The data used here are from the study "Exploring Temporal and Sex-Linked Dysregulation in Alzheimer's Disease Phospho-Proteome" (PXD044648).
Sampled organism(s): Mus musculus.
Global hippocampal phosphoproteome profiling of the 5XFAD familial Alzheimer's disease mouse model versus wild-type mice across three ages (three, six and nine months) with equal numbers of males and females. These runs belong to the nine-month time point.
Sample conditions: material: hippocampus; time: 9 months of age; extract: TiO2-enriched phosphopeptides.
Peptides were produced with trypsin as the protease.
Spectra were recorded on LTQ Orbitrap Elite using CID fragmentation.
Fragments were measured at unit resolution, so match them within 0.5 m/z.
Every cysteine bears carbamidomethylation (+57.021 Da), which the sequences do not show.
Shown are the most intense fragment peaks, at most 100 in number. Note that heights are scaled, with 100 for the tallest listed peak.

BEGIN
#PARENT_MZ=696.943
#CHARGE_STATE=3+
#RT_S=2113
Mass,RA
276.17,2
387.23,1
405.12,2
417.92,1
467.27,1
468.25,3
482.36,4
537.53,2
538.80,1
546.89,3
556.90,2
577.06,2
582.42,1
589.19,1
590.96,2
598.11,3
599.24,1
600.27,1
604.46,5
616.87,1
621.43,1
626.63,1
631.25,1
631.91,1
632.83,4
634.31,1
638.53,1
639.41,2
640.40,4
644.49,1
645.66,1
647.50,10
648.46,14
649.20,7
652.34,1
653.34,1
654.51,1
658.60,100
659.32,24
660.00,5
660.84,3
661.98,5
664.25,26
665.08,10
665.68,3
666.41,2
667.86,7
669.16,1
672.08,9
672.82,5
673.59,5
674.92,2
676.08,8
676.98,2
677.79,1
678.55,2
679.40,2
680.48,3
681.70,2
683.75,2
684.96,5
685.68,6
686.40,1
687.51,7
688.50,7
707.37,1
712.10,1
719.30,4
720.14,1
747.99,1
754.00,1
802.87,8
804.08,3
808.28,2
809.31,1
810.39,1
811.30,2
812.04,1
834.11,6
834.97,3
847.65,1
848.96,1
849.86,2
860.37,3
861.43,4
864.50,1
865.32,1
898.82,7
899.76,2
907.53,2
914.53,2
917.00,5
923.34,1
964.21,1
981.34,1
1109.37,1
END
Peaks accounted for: b4-NH3 (468.25) | y8 2+ (482.36) | y9 2+ (546.89) | y10 2+ (604.46) | b16 3+ or y16-H2O 3+ (648.46) | y11 2+ (661.98) | precursor-H3PO4 3+ (664.25) | y12 2+ (719.30) | y13 2+ (802.87) | y14 2+ (860.37) | y15 2+ (917.00)
Peptide: QKIDS[+79.9663]DDDEEKEGDEEK
ID confidence: high
Modified residues: phosphorylation on S5 | Molecular formula: C79H126N21O43P | Intensity explained: 19% | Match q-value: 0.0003 | Taxon: Mus musculus | Observed mass: 2087.807 Da | Order taken from the database: Q1-K2, E10-K17